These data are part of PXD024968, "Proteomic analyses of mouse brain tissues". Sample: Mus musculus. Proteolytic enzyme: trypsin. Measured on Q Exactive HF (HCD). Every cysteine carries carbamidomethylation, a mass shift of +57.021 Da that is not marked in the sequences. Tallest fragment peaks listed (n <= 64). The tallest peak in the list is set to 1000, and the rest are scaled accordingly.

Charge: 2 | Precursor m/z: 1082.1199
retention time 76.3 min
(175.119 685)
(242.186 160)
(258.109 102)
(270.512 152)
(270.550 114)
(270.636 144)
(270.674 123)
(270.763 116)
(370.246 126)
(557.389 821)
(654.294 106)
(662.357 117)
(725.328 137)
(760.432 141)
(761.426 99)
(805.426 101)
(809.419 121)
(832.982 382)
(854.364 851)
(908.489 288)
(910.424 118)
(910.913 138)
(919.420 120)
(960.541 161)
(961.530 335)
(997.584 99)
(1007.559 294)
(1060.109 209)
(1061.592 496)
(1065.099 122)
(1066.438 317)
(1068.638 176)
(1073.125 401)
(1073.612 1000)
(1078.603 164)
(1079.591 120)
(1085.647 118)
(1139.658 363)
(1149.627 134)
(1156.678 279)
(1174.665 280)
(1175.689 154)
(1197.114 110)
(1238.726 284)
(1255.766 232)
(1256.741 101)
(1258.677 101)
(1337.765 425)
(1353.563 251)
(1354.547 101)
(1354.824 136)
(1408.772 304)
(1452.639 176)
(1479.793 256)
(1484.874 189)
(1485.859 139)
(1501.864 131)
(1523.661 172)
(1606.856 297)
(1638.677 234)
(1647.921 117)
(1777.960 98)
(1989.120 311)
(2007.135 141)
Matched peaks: 175.12 (y1); 557.39 (y4); 1085.65 (y9); 1156.68 (y10); 1255.77 (y11); 1354.82 (y12); 832.98 (y14 2+); 961.53 (y16 2+); 242.19 (b2); 370.25 (b3); 662.36 (b5); 809.42 (b6); 908.49 (b7); 1007.56 (b8); 1078.60 (b9); 1149.63 (b10); 1606.86 (b14); 1989.12 (b17); 997.58 (y8-NH3); 1139.66 (y10-NH3); 1238.73 (y11-NH3); 1484.87 (y13-NH3); 1647.92 (y14-NH3); 1073.13 (p-H2O 2+); 1073.61 (p-NH3 2+); 258.11 (int(QE))
Proposed peptides:
1) LKQEYFVVAATLQDIIRR, 0.99
Elemental formula: C99H163N27O27 | Share of listed intensity explained: 51%